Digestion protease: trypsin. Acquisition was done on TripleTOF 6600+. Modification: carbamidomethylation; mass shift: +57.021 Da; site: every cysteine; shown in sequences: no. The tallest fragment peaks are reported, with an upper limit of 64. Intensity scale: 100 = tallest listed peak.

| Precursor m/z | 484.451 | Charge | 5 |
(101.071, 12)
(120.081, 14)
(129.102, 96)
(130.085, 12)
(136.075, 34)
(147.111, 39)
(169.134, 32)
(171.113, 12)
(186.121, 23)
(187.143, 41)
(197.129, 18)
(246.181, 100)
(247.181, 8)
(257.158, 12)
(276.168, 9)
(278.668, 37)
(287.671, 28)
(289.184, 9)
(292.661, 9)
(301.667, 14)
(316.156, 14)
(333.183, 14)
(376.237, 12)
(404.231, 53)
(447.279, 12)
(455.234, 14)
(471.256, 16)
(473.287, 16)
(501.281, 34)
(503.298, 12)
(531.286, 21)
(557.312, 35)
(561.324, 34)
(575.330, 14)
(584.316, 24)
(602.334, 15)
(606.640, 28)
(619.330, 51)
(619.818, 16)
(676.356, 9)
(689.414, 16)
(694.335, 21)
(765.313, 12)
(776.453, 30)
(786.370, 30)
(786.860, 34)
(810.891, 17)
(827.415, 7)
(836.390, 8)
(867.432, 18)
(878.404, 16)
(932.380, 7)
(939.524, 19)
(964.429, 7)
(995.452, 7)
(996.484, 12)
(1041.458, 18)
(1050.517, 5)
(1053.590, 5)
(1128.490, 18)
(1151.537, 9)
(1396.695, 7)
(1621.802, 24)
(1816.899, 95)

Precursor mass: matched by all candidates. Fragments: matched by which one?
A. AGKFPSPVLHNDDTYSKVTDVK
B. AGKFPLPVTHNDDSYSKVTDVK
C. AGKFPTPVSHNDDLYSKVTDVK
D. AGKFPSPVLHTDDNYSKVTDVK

Choose C, AGKFPTPVSHNDDLYSKVTDVK. b and y ions matched: 10 for A, 9 for B, 15 for C and 10 for D.

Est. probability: 99%
Annotation: 246.18 is y_2 | 129.10 is y_1-H2O | 1816.90 is y_16 | 404.23 is b_4 | 147.11 is y_1 | 561.32 is y_5 | 136.08 is imm(Y) | 501.28 is b_5 | 169.13 is int(PV-CO) | 776.45 is y_7 | 584.32 is y_10++ | 939.52 is y_8 | 197.13 is int(PV) | 810.89 is y_14++ | 689.41 is y_6 | 473.29 is a_5 | 602.33 is b_6 | 120.08 is b_3-H2O++ | 301.67 is b_6++ | 101.07 is a_2 | 130.09 is y_1-NH3 | 257.16 is b_3 | 276.17 is int(KF) | 292.66 is b_6-H2O++ | 1396.70 is y_12